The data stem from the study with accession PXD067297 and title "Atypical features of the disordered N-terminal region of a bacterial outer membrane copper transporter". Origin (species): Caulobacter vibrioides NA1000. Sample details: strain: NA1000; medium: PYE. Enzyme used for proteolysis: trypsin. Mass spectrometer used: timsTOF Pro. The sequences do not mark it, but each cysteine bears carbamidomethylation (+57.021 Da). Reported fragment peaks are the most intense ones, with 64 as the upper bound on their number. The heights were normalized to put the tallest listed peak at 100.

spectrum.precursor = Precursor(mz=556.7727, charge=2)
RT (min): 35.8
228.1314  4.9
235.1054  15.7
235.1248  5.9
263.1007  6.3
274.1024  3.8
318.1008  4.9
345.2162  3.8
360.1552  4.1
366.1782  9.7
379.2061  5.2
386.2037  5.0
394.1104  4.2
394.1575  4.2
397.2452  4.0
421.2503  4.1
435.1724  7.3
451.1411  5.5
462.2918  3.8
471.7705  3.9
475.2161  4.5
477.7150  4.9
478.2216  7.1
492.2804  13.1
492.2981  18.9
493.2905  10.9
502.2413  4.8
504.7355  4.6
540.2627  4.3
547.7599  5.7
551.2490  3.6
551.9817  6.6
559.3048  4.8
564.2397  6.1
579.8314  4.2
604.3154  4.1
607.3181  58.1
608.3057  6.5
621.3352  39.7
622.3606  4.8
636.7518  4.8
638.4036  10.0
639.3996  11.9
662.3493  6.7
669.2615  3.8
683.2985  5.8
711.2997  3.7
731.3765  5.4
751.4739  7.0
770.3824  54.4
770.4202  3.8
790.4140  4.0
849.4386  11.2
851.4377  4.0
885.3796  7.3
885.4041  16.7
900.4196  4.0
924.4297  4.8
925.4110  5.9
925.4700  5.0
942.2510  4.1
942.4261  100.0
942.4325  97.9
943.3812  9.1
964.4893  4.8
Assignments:
mz,ion
492.2981,y4
607.3181,y5 +D
770.3824,y6 +Y
885.4041,y7 +D
942.4325,y8 +G
228.1314,b3 +AVG
924.4297,y8-H2O
925.4110,y8-NH3
547.7599,precursor-H2O^2
Candidate: AVGDYDFLGR (very strong, 99%)
PTMs: none
Calculated mass: 1111.5298 Da
Backbone bonds with an ion: 5 of 9
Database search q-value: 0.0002
Protein match: Phosphoglucomutase (CCNA_00083, A0A0H3C2P3)
Residues: 198-207
Organism: Caulobacter vibrioides
Neutral mass: 1111.531 Da
Order not fixed by the main ion series: A1-V2, F7-R10